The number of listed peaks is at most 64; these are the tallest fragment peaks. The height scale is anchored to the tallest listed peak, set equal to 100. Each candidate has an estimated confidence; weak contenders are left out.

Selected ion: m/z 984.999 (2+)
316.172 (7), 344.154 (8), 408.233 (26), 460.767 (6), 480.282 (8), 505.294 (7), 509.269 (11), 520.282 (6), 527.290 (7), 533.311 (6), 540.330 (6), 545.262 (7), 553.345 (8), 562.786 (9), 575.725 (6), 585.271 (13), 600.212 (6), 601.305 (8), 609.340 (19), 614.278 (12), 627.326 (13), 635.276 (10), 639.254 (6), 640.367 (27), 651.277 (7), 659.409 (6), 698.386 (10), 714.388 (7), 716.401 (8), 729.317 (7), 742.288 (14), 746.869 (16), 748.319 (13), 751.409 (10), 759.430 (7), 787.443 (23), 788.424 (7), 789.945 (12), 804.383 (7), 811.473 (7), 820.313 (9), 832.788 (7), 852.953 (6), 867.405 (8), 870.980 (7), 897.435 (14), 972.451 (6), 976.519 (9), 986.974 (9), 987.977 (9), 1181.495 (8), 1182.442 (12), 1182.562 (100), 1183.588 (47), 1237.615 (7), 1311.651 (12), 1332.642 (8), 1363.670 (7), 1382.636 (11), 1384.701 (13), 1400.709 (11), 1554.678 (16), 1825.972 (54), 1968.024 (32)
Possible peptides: no peptide assigned
Measured neutral mass: 1967.983 Da

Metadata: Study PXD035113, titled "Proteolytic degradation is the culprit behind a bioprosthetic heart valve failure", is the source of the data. The sample was obtained from Homo sapiens. The enzyme used for digestion was trypsin. The instrument was maXis.